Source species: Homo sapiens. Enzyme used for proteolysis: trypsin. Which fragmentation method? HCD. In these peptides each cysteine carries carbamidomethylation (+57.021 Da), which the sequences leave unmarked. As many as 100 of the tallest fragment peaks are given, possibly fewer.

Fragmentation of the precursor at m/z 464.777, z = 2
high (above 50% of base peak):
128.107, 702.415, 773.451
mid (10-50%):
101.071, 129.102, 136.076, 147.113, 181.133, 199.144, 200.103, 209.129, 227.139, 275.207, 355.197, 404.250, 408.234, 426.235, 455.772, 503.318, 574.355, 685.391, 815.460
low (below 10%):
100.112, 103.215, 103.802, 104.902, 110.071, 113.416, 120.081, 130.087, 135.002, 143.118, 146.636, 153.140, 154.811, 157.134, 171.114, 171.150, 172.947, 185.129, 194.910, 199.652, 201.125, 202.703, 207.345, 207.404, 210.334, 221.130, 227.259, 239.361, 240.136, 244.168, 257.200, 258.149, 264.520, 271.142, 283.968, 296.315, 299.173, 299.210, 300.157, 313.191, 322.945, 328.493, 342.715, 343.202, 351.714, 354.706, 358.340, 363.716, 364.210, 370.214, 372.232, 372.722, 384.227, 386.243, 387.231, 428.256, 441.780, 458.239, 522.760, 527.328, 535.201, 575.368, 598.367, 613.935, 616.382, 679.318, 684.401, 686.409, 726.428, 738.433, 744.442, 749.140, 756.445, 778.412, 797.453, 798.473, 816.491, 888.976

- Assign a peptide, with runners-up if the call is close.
  (+42.01)-IAQAVEKK - almost certain

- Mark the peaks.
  {"147.113": "y1", "275.207": "y2", "404.250": "y3", "503.318": "y4", "574.355": "y5", "702.415": "y6", "351.714": "y6++", "773.451": "y7", "387.231": "y7++", "227.139": "b2", "355.197": "b3", "426.235": "b4", "129.102": "y1-H2O", "130.087": "y1-NH3", "386.243": "y3-H2O", "684.401": "y6-H2O", "685.391": "y6-NH3", "343.202": "y6-NH3++", "209.129": "b2-H2O", "128.107": "a1", "199.144": "a2", "455.772": "p-H2O++", "143.118": "int(AV-CO)", "171.114": "int(AV)", "200.103": "int(AQ)", "271.142": "int(AQA)", "299.173": "int(QAV)", "300.157": "int(AVE)", "101.071": "imm(Q)"}

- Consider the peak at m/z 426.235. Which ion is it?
  You are looking at b4 at m/z 426.235, which corresponds to the first 4 residues (IAQA), charge 1+.

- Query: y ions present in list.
  y1, y2, y3, y4, y5, y6 and y7.